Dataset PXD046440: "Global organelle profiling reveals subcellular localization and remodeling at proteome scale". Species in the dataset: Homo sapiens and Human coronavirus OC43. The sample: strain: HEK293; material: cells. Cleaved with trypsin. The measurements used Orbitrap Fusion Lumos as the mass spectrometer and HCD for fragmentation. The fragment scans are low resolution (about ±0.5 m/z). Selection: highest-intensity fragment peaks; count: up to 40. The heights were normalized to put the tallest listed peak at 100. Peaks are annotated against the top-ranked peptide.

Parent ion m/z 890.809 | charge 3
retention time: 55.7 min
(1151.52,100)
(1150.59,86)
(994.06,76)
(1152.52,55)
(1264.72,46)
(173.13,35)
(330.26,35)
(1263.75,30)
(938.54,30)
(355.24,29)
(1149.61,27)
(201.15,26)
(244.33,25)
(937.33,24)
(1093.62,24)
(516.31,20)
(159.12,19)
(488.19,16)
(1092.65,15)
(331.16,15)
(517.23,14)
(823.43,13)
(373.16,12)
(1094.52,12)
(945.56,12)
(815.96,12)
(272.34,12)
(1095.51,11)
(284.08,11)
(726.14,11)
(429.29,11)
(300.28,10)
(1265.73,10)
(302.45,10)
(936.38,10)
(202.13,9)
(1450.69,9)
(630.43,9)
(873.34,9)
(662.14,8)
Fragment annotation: 244.33 y2 +PK, 945.56 y17++, 994.06 y18++ +P, 1149.61 y21++ +LPT, 201.15 b2 +SL, 373.16 b4 +TA, 355.24 b4-H2O, 173.13 a2, 284.08 b3-H2O or y5++
Plausible peptides:
#1 SLTALPTPPPPVHLDYN[Deamidated]SDSPLLPK 0.40
#2 another sequence or form 0.60